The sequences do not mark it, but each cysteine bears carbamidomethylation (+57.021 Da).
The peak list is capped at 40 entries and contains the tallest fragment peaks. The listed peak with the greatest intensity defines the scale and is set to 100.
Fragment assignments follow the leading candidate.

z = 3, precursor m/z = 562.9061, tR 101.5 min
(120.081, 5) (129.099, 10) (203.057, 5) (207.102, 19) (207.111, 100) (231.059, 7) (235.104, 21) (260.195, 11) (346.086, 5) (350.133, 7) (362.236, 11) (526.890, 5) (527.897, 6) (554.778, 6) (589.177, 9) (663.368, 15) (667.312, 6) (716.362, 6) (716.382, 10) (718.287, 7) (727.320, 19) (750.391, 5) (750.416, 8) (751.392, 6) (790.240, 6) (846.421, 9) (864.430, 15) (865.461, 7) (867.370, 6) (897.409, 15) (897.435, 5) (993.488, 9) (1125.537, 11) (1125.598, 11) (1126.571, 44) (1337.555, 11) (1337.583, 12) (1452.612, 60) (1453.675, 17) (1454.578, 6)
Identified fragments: 362.236: y3 +SKK | 663.368: y6 +VSD | 750.391: y7 +S | 864.430: y8 +N | 993.488: y9 +E | 1337.583: y12 +DDN | 1452.612: y13 +D | 235.104: b2 +SF | 350.133: b3 +D | 846.421: y8-H2O | 718.287: y13-NH3^2+ | 207.111: a2 | 231.059: DD internal | 346.086: DDD internal | 120.081: imm F
Interpretation: SFDDDNENSVSDSKK (near certain)
Modified residues: none
Elemental formula: C67H103N19O32
Monoisotopic mass: 1685.7017 Da
Error: -3.1 ppm
Explained intensity: 52%
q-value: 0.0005
Source protein: RNA polymerase sigma factor SigA (sigA, A0AAE5NZC6)
Residues: 230-244
Protein's organism: Helicobacter pylori
Precursor neutral mass: 1685.696 Da

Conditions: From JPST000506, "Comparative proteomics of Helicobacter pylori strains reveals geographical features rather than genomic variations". Conditions of this sample: organism: Helicobacter pylori. enzyme=trypsin.